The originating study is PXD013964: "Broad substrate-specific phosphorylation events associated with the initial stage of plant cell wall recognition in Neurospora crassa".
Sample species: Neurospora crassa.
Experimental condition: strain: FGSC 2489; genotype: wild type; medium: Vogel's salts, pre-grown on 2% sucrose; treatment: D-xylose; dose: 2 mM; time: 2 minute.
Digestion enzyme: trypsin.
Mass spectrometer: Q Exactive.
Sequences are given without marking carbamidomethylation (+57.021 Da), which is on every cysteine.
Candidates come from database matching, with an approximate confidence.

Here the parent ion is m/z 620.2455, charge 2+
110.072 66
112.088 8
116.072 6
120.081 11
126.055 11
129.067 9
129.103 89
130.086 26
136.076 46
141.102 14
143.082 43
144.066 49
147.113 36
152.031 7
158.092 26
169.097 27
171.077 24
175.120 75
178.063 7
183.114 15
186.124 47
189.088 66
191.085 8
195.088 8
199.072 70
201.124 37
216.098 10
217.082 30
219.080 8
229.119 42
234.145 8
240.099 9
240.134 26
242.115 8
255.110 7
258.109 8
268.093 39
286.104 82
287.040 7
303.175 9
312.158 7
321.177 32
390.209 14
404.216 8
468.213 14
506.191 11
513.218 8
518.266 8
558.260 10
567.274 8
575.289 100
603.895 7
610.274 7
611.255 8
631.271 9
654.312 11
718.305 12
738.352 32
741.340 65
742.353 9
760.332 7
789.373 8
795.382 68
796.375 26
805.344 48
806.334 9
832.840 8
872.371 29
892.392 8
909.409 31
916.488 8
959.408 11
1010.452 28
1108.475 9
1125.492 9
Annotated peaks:
  147.113 y1
  234.145 y2
  321.177 y3
  468.213 y4
  631.271 y5
  718.305 y6
  805.344 y7
  217.082 b2
  129.103 y1-H2O
  130.086 y1-NH3
  404.216 y4-CH4SO
  567.274 y5-CH4SO
  654.312 y6-CH4SO
  741.340 y7-CH4SO
  959.408 y9-CH4SO
  199.072 b2-H2O
  286.104 b3-H2O
  189.088 a2
  136.076 immonium Y
First choice: DTSMSSYM[Oxidation]SSK - high, 99%
Elemental formula: C48H78N12O22S2 | Calculated mass: 1238.4795 Da | Error: -2.5 ppm | Bonds covered: 8 of 10 | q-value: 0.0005 | Source protein: Heat shock protein 80 (hsp80, Q1K7L5) | Measured neutral mass: 1238.476 Da